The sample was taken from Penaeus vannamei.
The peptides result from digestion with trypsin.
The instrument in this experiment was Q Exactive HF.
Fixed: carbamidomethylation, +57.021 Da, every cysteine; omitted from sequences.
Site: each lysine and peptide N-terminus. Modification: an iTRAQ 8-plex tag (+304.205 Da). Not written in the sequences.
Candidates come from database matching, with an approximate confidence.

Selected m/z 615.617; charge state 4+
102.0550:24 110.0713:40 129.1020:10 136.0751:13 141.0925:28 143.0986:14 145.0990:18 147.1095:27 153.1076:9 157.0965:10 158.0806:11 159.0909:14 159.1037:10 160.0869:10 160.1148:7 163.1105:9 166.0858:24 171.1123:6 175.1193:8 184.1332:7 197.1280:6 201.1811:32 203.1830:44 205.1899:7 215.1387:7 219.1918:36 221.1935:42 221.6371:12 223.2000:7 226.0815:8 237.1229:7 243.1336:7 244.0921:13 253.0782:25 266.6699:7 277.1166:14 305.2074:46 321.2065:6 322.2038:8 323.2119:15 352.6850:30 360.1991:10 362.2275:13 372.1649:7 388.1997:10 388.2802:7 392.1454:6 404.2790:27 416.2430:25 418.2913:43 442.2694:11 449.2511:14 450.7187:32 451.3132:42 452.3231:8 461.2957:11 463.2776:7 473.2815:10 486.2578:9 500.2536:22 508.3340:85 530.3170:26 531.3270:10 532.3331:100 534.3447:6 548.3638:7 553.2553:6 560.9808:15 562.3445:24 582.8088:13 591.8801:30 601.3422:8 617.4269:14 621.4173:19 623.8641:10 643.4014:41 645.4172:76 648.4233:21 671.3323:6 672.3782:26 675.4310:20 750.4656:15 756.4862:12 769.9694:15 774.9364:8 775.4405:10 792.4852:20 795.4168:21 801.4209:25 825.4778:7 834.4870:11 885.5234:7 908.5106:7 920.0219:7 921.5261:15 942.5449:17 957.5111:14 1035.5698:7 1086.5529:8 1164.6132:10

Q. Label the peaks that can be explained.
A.
y1 +K: 451.3132
y2 +G: 508.3340
y3 +I: 621.4173
y4 +E: 750.4656
y5++ +K: 591.8801
y6++ +I: 648.4233
y8++ +NE: 769.9694
y9++ +E: 834.4870
b1 +I: 418.2913
b2 +N: 532.3331
b3 +I: 645.4172
b4 +F: 792.4852
b5 +E: 921.5261
b6 +N: 1035.5698
b7 +E: 1164.6132
b10++ +IKE: 920.0219
y9-H2O++: 825.4778
a3: 617.4269
int EIK: 675.4310
immonium E: 102.0550
intact tag: 305.2074

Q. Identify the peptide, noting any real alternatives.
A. INIFENEIKEIGK
P(correct): 0.99

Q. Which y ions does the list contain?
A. y1, y2, y3, y4, y5, y6, y8 and y9.